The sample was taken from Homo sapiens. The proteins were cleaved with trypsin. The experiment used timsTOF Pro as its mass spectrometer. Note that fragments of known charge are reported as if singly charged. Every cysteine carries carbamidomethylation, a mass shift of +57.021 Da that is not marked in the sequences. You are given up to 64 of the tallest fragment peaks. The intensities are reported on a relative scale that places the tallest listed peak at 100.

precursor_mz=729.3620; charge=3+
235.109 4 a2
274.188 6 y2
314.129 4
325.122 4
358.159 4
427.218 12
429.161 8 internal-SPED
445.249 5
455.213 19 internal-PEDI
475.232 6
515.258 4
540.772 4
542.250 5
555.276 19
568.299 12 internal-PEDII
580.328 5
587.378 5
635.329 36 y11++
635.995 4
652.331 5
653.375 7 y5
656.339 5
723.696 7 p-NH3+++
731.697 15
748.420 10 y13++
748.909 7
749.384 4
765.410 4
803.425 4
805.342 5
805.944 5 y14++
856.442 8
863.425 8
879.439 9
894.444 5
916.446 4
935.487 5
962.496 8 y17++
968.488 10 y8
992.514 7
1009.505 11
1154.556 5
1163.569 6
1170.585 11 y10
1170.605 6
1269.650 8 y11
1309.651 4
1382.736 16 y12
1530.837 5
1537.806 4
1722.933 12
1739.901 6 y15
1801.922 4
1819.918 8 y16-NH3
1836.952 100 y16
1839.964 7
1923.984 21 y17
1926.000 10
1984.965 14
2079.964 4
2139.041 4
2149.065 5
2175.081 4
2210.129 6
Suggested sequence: DFSPEDIIVTTSNNHIEVR - 99%
PTMs: none; Mass error: -0.4 ppm; Explained intensity: 51%; Bond coverage: 11 of 18; Species: Homo sapiens; Neutral mass: 2185.064 Da